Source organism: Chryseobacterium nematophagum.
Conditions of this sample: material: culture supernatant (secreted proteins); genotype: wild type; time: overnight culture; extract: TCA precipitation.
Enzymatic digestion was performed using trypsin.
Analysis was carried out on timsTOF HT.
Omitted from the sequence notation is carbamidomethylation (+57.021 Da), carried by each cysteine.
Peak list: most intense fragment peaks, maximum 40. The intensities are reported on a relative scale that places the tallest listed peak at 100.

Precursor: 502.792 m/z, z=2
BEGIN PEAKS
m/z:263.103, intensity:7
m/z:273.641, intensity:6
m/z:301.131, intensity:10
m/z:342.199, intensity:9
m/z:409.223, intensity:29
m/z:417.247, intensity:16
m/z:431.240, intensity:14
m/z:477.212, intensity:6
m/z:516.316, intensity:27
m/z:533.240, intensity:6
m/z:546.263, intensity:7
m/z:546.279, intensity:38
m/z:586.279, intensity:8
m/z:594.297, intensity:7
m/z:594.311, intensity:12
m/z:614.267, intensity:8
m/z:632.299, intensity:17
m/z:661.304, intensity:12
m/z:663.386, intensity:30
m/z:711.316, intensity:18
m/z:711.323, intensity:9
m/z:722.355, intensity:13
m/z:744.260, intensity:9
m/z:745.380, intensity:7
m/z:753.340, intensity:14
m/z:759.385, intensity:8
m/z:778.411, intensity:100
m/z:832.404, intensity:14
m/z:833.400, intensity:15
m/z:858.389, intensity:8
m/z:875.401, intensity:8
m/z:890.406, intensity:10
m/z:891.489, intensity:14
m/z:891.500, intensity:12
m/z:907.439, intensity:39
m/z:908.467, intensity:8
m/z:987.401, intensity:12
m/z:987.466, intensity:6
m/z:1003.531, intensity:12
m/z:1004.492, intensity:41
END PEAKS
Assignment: LIDFVGNVK (99%)
Mods: none
Formula: C47H77N11O13
Share of listed intensity explained: 30%
Bonds covered: 5 of 8
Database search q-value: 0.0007
Residues whose order the peaks leave open: G6-K9
Fragment ions:
- b3, 342.199
- y4, 417.247
- y5, 516.316
- y6, 663.386
- y7, 778.411
- y8, 891.489